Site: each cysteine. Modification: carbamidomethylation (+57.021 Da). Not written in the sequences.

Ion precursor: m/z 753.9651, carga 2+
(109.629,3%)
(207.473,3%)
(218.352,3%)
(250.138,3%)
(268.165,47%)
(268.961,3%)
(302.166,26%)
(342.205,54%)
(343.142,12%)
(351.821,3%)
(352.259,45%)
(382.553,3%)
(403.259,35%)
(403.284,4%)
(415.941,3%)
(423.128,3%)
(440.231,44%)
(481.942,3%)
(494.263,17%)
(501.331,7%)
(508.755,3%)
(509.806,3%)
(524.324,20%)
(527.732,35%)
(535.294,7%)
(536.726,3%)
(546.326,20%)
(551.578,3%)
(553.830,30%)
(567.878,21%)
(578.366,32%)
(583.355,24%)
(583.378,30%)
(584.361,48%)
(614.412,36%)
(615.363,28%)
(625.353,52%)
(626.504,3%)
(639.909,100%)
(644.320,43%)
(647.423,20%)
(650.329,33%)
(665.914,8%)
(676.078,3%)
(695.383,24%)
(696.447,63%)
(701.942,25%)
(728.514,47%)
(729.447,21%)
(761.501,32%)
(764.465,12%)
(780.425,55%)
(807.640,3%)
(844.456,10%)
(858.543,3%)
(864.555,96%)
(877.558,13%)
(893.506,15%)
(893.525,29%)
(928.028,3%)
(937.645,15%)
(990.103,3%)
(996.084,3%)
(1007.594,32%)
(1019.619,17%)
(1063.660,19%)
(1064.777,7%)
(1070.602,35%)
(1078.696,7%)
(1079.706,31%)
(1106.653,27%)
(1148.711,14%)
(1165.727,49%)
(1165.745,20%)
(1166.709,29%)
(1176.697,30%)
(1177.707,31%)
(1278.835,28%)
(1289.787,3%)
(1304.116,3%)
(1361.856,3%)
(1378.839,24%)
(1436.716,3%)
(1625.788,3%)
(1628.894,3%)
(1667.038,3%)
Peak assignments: 639.909 -> y(12)++; 864.555 -> y(8)+; 696.447 -> y(13)++; 780.425 -> b(7)+; 342.205 -> b(3)+; 625.353 -> b(6)-H2O+; 1165.727 -> y(11)+; 614.412 -> y(6)+; 1177.707 -> b(11)+ iso1; 1176.697 -> b(11)+; 583.378 -> y(11)++; 1278.835 -> y(12)+; 893.506 -> b(8)+; 1148.711 -> y(11)-NH3+; 501.331 -> y(5)+; 1078.696 -> y(10)+; 1289.787 -> b(12)+
Proposed peptides:
* DLLSTLHLLVALAK | very high
Modified residues: none
Elemental formula: C70H123N17O19
Calculated monoisotopic mass: 1505.9181 Da
Explained intensity: 37%
Cleavages seen: 10 of 13
Protein's organism: Homo sapiens
Measured neutral mass: 1505.916 Da

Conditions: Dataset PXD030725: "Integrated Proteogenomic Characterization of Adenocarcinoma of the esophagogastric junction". This one is from Homo sapiens. Tissue ground under liquid nitrogen, lysed, TCA precipitated, trypsin digested; phosphopeptides enriched by IMAC; nanoElute reversed-phase gradient, timsTOF Pro in PASEF mode. Conditions of this sample: material: esophagogastric junction tissue. Proteins were subjected to digestion with trypsin.